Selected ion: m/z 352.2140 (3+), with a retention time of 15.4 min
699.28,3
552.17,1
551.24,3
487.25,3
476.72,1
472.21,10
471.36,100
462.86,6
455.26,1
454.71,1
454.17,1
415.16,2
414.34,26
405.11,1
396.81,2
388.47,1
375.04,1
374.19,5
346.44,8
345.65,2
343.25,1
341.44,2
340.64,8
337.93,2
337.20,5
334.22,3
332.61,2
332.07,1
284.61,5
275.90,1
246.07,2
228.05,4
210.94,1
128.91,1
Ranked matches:
1. LDNQPIVKK - 85%
2. LNDQPIVKK - 10%
Mods: none; Molecular formula: C47H83N13O14; Precursor error: +1.8 ppm; Bond coverage: 2 of 8; From protein: Chromodomain-helicase-DNA-binding protein 9 (CHD9, Q3L8U1); Protein positions: 2422-2430; Neutral mass: 1053.620 Da; Termini: one end was not made by the enzyme
Assigned peaks for the first candidate:
- 284.61: b5++
- 346.44: prec-H2O+++
- 374.19: y3
- 375.04: y3 13C
- 471.36: y8++ or b4
- 487.25: y4
- 551.24: b5-NH3
- 552.17: b5-NH3 13C

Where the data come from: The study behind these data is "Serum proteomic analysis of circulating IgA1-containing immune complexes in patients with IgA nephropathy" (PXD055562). Organism of origin: Homo sapiens. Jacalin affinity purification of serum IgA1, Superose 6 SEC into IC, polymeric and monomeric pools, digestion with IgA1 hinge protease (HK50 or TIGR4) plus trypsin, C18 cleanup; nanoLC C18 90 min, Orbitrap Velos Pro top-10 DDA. Enzyme: trypsin. Acquisition instrument: LTQ Orbitrap Velos. Fragment tolerance: 0.5 m/z.